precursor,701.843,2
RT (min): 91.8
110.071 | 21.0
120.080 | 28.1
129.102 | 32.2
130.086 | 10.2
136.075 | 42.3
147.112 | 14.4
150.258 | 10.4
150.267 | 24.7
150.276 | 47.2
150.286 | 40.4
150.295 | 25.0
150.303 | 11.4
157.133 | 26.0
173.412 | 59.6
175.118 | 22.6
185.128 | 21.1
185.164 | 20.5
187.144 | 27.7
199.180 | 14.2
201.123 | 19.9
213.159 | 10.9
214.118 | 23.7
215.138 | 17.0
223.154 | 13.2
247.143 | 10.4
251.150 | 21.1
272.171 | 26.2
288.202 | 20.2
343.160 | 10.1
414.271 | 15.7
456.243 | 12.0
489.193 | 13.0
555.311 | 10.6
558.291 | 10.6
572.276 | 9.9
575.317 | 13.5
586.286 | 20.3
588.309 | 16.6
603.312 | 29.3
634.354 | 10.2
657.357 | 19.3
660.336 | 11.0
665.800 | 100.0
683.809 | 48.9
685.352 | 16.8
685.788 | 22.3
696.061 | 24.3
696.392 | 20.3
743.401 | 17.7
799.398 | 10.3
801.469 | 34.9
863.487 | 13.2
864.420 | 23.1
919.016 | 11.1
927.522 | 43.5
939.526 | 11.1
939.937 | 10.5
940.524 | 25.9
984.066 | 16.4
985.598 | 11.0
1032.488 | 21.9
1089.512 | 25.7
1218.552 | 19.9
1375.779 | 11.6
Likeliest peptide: ALEGPENC[Carbamidomethyl]LFPR, 90%
Mods: carbamidomethylation on C8
Monoisotopic mass: 1401.6711 Da
Matched intensity: 14%
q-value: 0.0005
Source protein: Neurobeachin (NBEA, Q8NFP9)
Location: 2816-2827
Protein's organism: Homo sapiens
Observed mass: 1401.671 Da
Residues whose order the peaks leave open: A1-L2, P5-F10
Ions assigned:
imm F	120.080
y(2)	272.171
a(2)	157.133
y(9)	1089.512
y(1)	175.118
y(8)	1032.488
b(2)	185.128
y(10)	1218.552

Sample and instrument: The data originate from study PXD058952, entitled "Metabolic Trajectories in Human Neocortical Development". The biological material was derived from Homo sapiens. The proteins underwent trypsin digestion. How were the spectra acquired? On Orbitrap Fusion, using HCD.